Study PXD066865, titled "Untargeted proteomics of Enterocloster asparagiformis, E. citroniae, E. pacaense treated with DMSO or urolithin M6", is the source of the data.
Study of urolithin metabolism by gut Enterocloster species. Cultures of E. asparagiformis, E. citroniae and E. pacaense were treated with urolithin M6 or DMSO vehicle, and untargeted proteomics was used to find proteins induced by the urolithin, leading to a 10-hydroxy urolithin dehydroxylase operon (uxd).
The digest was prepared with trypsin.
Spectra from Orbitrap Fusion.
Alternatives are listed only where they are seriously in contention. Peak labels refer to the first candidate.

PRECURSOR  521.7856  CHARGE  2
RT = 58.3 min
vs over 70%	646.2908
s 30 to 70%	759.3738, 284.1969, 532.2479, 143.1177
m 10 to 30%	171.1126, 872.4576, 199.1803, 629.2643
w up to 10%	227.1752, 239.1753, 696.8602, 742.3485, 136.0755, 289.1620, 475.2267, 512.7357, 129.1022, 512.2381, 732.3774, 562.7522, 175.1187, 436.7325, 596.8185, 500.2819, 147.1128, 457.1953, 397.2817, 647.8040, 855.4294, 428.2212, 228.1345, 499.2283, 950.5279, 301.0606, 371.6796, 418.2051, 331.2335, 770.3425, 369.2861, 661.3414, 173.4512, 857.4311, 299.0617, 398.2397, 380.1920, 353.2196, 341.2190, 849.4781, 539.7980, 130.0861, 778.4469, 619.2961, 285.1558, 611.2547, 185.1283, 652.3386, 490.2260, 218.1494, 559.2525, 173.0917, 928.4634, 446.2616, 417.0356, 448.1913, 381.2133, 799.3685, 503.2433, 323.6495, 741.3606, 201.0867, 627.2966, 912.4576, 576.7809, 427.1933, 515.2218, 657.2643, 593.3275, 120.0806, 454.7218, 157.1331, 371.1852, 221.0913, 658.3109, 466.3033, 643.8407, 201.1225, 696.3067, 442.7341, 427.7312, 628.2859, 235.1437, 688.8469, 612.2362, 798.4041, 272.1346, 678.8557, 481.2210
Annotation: a2 at 143.1177, b2 at 171.1126, y1 at 175.1187, internal-II-CO at 199.1803, internal-II at 227.1752, internal-LN at 228.1345, y2-NH3 at 272.1346, b3 at 284.1969, internal-LNG at 285.1558, y2 at 289.1620, y6^2 at 323.6495, internal-ILN at 341.2190, a4 at 369.2861, y7-H2O^2 at 371.1852, y7-NH3^2 at 371.6796, y7^2 at 380.1920, b4 at 397.2817, internal-ILNG at 398.2397, y3 at 418.2051, y8-H2O^2 at 427.7312, y8-NH3^2 at 428.2212, y8^2 at 436.7325, y4 at 475.2267, y5-NH3 at 515.2218, y5 at 532.2479, y6-H2O at 628.2859, y6-NH3 at 629.2643, y6 at 646.2908, y7-H2O at 741.3606, y7-NH3 at 742.3485, y7 at 759.3738, y8-NH3 at 855.4294, y8 at 872.4576
Candidate sequences:
1. GIILNGGENR | 0.99
Mods: none; Elemental formula: C43H75N15O15; Precursor error: -0.1 ppm; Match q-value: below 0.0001; From protein: GMP synthase (glutamine-hydrolyzing) (guaA, C0D658); Protein positions: 57-66; Organism: [Clostridium] asparagiforme; Precursor neutral mass: 1041.557 Da; Residues the ladder does not order: G1-I2